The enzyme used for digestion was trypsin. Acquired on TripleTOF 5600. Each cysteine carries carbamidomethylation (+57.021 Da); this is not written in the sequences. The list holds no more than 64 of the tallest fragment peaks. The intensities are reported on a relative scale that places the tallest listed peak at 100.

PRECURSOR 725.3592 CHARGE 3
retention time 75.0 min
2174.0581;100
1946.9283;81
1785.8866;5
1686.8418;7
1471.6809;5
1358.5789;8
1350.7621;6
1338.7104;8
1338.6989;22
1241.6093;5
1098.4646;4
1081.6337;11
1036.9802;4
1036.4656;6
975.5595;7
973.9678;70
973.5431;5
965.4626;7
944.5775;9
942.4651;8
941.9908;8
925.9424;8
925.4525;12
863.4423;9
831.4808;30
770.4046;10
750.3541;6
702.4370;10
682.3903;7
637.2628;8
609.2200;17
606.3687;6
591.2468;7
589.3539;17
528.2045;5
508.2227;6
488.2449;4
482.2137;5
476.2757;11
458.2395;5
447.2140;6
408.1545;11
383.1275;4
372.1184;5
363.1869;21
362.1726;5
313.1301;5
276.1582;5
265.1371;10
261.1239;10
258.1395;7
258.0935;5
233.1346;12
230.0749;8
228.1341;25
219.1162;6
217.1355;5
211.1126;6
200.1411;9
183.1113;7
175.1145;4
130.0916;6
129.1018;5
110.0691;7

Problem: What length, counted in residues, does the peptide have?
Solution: Residues: 18.

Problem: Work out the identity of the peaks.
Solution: p (2174.0581), y(16) (1946.9283), y(16)(2+) (973.9678), y(7) (831.4808), b(2) (228.1341), y(3) (363.1869), y(5) (589.3539), y(15)(2+) (925.4525), y(4) (476.2757), y(9) (1081.6337), internal PY (261.1239), y(13)(2+) (770.4046), y(6) (702.4370), a(2) (200.1411), y(8) (944.5775), y(11) (1338.7104), y(16)-NH3(2+) (965.4626), y(14) (1686.8418), imm(H) (110.0691), y(2) (276.1582), y(1)-H2O (129.1018), y(15)-CH4SO (1785.8866), b(4) (488.2449)

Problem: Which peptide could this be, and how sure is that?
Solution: INPYM[Oxidation]SNPCHIELILSEK
Estimated confidence: confident, 99%

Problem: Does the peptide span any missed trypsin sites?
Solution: No missed sites.